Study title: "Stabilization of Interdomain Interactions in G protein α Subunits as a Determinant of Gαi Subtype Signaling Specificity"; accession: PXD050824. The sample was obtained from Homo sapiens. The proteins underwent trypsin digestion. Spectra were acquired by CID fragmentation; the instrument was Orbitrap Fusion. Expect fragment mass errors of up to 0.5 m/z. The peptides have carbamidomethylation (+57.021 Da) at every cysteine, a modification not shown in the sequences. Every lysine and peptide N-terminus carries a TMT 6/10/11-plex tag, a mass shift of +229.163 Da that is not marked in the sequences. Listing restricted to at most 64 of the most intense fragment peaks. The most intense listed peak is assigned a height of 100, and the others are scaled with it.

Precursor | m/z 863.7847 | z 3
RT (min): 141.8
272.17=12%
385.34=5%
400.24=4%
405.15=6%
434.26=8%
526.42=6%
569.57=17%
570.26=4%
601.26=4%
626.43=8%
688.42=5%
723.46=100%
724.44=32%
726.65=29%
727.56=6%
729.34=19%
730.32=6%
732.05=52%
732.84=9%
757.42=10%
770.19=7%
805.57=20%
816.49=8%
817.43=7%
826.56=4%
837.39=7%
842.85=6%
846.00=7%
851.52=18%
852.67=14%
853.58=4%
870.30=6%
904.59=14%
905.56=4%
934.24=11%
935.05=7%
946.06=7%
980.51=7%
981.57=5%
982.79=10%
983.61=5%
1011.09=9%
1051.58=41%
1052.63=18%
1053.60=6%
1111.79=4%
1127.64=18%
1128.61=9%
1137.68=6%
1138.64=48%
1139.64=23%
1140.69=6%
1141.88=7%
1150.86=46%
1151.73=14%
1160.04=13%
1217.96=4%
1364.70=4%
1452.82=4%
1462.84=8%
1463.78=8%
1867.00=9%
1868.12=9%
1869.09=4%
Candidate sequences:
1. VAPEMFFSPQVFEQPGPSIPR (prob. 0.99)
Elemental formula: C118[13C]4H182N27[15N]O32S | Calculated monoisotopic mass: 2588.3300 Da | Error: +0.9 ppm | Bond coverage: 12 of 20 | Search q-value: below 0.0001 | Species: Homo sapiens | Observed mass: 2588.332 Da | Order taken from the database: V1-A2, P3-M5, P9-V11, P15-G16, P17-S18, P20-R21
Fragment ions: 272.17 is y2; 385.34 is y3; 400.24 is b2; 569.57 is y5; 626.43 is y6 or b4; 723.46 is y7; 724.44 is y7 isotope; 726.65 is y13 2+; 732.05 is b11 2+; 757.42 is b5; 770.19 is y14 2+; 805.57 is b12 2+; 851.52 is y8; 904.59 is b6; 905.56 is b6 isotope; 934.24 is b14 2+; 980.51 is y9; 981.57 is y9 isotope; 982.79 is y17 2+ or b15 2+; 1011.09 is b16 2+; 1051.58 is b7; 1052.63 is b7 isotope; 1127.64 is y10; 1128.61 is y10 isotope; 1138.64 is b8; 1139.64 is b8 isotope; 1150.86 is b19-H2O 2+; 1160.04 is b19 2+; 1462.84 is b11; 1463.78 is b11 isotope; 1867.00 is b14; 1868.12 is b14 isotope